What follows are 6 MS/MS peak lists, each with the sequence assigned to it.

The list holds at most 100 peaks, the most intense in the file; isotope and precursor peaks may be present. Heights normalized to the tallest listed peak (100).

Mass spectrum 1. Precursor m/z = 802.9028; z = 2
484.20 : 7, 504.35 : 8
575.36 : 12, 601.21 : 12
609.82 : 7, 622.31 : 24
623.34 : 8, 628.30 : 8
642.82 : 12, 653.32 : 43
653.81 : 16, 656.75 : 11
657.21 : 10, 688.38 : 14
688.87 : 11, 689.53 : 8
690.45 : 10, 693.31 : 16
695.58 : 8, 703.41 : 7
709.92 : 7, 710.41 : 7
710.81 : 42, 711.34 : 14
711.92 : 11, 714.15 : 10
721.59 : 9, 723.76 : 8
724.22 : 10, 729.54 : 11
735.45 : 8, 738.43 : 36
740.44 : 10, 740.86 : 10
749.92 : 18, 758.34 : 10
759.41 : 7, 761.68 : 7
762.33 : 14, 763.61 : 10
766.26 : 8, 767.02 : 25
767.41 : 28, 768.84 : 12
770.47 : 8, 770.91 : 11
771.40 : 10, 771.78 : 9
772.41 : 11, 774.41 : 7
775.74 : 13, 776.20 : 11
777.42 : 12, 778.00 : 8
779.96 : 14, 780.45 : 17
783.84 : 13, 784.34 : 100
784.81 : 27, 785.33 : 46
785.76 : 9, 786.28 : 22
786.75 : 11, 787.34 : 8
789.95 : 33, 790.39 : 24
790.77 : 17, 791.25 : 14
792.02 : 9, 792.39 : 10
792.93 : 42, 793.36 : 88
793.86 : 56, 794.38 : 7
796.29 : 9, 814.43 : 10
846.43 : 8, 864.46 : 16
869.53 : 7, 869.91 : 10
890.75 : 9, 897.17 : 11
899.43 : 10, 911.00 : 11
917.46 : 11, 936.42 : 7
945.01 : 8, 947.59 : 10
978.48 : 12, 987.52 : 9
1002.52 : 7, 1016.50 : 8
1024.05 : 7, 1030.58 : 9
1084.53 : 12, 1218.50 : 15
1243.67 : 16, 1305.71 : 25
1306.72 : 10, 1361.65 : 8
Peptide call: LADPSSSTSALAELDK
P(correct): 90%
PTMs: none
Matched intensity: 17%
Bonds covered: 7 of 15
Neutral mass: 1603.791 Da
Peak assignments: b5 (484.20), y4 (504.35), y5 (575.36), y13++ (653.32), y6 (688.38), y14++ (710.81), prec-H2O++ (793.86), b10-H2O (899.43), b10 (917.46), y9 (947.59), a11 (1002.52), b11 (1030.58), y13 (1305.71), y13 isotope (1306.72)

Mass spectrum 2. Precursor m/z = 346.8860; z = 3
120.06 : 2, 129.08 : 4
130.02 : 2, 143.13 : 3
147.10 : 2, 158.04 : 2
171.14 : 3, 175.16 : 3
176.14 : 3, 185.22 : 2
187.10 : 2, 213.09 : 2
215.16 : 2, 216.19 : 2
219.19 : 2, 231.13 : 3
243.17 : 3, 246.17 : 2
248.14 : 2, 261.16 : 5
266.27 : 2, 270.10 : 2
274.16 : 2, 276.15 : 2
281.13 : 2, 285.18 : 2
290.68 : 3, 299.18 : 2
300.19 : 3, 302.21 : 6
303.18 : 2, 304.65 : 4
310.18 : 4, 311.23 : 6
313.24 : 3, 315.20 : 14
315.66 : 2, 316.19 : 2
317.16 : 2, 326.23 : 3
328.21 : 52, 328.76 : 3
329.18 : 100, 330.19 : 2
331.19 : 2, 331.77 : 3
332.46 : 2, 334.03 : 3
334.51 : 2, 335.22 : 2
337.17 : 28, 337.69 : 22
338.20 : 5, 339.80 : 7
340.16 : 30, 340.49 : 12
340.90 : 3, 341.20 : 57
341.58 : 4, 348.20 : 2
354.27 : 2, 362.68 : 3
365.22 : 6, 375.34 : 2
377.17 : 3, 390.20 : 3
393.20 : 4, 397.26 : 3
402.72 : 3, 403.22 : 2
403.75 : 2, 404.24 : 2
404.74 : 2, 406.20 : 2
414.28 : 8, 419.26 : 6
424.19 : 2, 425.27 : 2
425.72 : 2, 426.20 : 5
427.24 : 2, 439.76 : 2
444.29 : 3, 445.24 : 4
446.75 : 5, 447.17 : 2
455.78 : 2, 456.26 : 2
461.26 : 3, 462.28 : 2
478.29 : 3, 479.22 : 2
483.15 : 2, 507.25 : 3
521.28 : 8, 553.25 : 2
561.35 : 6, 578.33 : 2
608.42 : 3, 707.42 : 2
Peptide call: KVHIFVPAK
P(correct): 99%
PTMs: none
Matched intensity: 25%
Bonds covered: 5 of 8
Neutral mass: 1037.636 Da
Peak assignments: y1 (147.10), y3 (315.20), a3 (337.17), y6++ (337.69), prec-H2O+++ (341.20), b3 (365.22), y4 (414.28), b4 (478.29), y5 (561.35)

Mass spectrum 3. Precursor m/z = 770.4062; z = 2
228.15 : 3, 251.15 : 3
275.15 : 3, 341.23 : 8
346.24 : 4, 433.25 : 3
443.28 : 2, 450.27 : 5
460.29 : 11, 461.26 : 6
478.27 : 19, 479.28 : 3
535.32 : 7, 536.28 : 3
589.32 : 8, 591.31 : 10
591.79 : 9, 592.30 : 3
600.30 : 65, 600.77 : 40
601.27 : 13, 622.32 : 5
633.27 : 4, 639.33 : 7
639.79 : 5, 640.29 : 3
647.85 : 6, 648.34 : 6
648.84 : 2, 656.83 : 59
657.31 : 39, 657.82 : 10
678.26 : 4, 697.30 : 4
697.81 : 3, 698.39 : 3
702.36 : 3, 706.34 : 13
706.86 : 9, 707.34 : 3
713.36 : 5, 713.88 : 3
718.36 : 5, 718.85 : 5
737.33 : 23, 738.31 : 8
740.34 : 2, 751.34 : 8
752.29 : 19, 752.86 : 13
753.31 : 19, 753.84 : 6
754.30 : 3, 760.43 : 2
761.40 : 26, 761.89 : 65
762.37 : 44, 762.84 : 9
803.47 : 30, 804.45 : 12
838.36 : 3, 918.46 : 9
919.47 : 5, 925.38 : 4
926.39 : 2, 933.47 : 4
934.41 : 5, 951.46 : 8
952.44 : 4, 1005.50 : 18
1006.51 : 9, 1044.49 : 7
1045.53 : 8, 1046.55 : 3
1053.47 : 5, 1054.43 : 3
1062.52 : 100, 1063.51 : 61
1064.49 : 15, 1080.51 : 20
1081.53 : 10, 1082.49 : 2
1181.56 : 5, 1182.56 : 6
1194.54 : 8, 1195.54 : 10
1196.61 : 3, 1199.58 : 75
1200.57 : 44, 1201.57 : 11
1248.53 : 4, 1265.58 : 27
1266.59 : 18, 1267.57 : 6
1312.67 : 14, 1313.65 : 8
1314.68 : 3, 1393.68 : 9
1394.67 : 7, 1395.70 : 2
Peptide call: NIIHGSDTLENAKK
P(correct): 99%
PTMs: none
Matched intensity: 67%
Bonds covered: 13 of 13
Neutral mass: 1538.798 Da
Peak assignments: b2 (228.15), y2 (275.15), b3 (341.23), y3 (346.24), y4-NH3 (443.28), a4 (450.27), y4 or b4-H2O (460.29), b4 (478.27), b4 isotope (479.28), b5 (535.32), y5 (589.32), y11-H2O++ (591.31), y11++ (600.30), b6 (622.32), y12++ (656.83), y6 (702.36), y13++ (713.36), b7 (737.33), b7 isotope (738.31), prec-H2O++ (761.40), prec-NH3++ (762.37), y7 (803.47), y7 isotope (804.45), b8 (838.36), y8 (918.46), y8 isotope (919.47), b9-H2O (933.47), b9-NH3 (934.41), b9 (951.46), b9 isotope (952.44), y9 (1005.50), y9 isotope (1006.51), y10-H2O (1044.49), y10-NH3 (1045.53), y10-NH3 isotope (1046.55), y10 (1062.52), y10 isotope (1063.51), b10 (1080.51), b10 isotope (1081.53), y11-H2O (1181.56), y11-NH3 (1182.56), b11 (1194.54), y11 (1199.58), y11 isotope (1200.57), b12-NH3 (1248.53), b12 (1265.58), b12 isotope (1266.59), y12 (1312.67), y12 isotope (1313.65), b13 (1393.68), b13 isotope (1394.67)

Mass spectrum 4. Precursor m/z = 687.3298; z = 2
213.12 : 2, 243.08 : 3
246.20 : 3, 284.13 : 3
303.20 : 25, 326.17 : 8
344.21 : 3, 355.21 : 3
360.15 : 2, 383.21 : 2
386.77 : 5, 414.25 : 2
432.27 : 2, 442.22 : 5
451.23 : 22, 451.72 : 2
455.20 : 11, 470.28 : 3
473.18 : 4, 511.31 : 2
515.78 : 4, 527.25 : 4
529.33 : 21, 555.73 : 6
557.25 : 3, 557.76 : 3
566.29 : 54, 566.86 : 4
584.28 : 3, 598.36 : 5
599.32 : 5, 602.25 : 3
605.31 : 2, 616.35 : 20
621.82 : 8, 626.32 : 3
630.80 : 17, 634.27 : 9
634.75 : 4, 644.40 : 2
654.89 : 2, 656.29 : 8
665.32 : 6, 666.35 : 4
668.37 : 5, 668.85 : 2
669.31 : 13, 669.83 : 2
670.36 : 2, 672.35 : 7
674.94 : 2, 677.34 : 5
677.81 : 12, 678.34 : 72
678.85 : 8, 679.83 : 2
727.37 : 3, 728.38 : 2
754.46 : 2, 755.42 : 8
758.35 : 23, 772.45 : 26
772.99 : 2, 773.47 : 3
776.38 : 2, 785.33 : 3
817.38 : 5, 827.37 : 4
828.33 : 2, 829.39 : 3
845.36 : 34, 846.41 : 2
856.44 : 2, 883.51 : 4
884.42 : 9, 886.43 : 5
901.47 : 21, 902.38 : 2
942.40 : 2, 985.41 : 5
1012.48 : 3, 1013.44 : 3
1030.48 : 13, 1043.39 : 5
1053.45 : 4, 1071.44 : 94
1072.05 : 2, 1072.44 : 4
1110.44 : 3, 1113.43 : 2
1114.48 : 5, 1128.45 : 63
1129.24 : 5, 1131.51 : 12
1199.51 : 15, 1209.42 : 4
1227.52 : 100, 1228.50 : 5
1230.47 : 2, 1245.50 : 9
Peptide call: (+42.01)-AETEERSPEGVK
P(correct): 99%
PTMs: acetylation on the N-terminus
Matched intensity: 76%
Bonds covered: 11 of 11
Neutral mass: 1372.645 Da
Peak assignments: b2 (243.08), y2 (246.20), y3 (303.20), b3-H2O (326.17), b3 (344.21), y4-H2O (414.25), y4 (432.27), y8++ (451.23), b4-H2O (455.20), b4 (473.18), y5-H2O (511.31), y9++ (515.78), y5 (529.33), y10++ (566.29), b5-H2O (584.28), y6-H2O (598.36), b5 (602.25), y6 (616.35), y11++ (630.80), prec-H2O++ (678.34), y7-H2O (754.46), y7-NH3 (755.42), b6 (758.35), y7 (772.45), a7 (817.38), b7-H2O (827.37), b7 (845.36), b7 isotope (846.41), y8-H2O (883.51), y8-NH3 (884.42), y8 (901.47), y8 isotope (902.38), b8 (942.40), y9-H2O (1012.48), y9-NH3 (1013.44), y9 (1030.48), b9-H2O (1053.45), b9 (1071.44), b10-H2O (1110.44), b10 (1128.45), y10 (1131.51), a11 (1199.51), b11 (1227.52), b11 isotope (1228.50)

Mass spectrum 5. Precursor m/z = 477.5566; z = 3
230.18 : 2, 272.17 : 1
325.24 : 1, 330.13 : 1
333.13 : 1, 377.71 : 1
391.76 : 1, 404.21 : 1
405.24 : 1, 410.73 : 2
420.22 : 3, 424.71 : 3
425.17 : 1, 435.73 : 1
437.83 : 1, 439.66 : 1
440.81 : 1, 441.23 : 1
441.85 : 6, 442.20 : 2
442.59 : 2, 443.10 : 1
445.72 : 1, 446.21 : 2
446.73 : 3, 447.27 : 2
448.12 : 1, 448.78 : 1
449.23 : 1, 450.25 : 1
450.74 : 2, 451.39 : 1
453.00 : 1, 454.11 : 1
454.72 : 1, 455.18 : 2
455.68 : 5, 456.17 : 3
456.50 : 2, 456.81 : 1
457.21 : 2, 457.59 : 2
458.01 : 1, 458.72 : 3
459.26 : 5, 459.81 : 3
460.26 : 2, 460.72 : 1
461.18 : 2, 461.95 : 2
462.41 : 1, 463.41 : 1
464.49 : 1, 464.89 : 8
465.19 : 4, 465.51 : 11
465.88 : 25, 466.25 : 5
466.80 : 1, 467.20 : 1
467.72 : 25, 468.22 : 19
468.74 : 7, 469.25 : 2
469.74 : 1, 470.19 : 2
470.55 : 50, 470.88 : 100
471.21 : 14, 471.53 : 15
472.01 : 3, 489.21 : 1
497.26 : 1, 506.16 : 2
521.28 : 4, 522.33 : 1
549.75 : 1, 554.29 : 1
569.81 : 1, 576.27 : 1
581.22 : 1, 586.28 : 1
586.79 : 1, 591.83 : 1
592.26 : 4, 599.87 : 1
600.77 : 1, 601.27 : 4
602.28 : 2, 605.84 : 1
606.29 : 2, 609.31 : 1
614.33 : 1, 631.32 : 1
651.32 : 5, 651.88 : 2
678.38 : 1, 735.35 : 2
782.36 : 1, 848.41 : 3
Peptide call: TKYEEMQTSASR
P(correct): 90%
PTMs: none
Matched intensity: 4%
Bonds covered: 4 of 11
Neutral mass: 1429.648 Da
Peak assignments: y4 (420.22), y5 (521.28), y5 isotope (522.33), y10++ (601.27), b5 (651.32)

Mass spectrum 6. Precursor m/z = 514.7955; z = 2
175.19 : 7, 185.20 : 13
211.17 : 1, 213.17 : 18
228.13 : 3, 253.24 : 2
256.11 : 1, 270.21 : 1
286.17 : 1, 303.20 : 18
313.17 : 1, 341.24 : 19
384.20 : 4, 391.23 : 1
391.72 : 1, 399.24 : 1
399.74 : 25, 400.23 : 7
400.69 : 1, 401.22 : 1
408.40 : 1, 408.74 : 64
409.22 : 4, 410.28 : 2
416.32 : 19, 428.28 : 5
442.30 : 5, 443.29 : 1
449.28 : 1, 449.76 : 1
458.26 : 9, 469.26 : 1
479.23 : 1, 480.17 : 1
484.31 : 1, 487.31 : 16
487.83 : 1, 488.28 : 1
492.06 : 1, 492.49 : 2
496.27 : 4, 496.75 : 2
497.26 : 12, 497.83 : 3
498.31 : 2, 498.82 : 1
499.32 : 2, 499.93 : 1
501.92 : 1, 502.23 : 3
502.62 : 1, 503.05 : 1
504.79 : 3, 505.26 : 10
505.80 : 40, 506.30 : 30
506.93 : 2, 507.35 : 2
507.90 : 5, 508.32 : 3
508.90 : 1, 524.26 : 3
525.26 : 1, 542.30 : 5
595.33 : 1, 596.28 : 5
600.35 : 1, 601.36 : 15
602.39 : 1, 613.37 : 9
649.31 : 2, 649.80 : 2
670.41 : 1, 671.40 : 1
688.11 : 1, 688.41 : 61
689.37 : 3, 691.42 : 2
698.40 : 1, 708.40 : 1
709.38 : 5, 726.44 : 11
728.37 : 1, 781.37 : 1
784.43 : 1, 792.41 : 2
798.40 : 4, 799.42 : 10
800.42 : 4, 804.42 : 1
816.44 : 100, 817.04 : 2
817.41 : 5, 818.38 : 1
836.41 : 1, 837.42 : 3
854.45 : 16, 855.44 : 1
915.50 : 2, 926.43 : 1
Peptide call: IVQSNAIQR
P(correct): 99%
PTMs: none
Matched intensity: 75%
Bonds covered: 8 of 8
Neutral mass: 1027.576 Da
Peak assignments: y1 (175.19), a2 (185.20), b2 (213.17), y2 (303.20), b3 (341.24), y7-H2O++ (399.74), y7++ (408.74), y3 (416.32), b4 (428.28), y8++ (458.26), y4 (487.31), prec-H2O++ (505.80), b5-H2O (524.26), b5 (542.30), b6-NH3 (596.28), y5 (601.36), y5 isotope (602.39), b6 (613.37), y6 (688.41), y6 isotope (689.37), b7-NH3 (709.38), b7 (726.44), y7-H2O (798.40), y7-NH3 (799.42), y7-NH3 isotope (800.42), y7 (816.44), b8-NH3 (837.42), b8 (854.45), b8 isotope (855.44)

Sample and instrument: Adult wild-type Medaka were either sham-exposed or acutely exposed to 0.5 Gy of caesium-137 gamma radiation, then dissected 24 h later into carcasses, organs and intestines. Tissue proteomes were compared by SDS-PAGE lane fractionation, in-gel tryptic digestion and LC-MS/MS to find radiation-responsive proteins. Digest: trypsin. Low-resolution MS/MS; allow 0.5 m/z on fragment masses.